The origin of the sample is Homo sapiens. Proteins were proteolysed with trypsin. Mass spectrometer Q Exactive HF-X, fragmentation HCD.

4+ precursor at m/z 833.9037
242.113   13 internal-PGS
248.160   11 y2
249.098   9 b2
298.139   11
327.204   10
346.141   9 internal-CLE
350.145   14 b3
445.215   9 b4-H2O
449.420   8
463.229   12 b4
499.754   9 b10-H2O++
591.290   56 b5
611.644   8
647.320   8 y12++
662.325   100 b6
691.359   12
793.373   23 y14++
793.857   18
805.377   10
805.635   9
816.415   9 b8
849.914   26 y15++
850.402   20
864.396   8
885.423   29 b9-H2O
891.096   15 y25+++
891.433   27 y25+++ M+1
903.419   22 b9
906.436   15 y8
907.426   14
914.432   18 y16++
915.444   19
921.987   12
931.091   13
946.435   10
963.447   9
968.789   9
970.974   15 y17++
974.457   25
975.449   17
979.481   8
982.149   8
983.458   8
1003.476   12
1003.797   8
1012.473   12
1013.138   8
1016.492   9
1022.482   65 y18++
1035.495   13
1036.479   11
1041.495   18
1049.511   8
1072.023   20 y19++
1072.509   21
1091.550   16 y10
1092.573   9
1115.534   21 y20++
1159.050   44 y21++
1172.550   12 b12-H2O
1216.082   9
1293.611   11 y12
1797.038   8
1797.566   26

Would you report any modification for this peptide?
Yes. The peptide carries the following: cyclisation to pyroglutamate on the N-terminus.

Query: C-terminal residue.
Lysine (K).

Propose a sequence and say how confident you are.
[Gln->pyro-Glu]-QHTLQAPGSISSVCLELYESDGKNSAKEETK
Estimated confidence: confident
Lower-ranked matches: none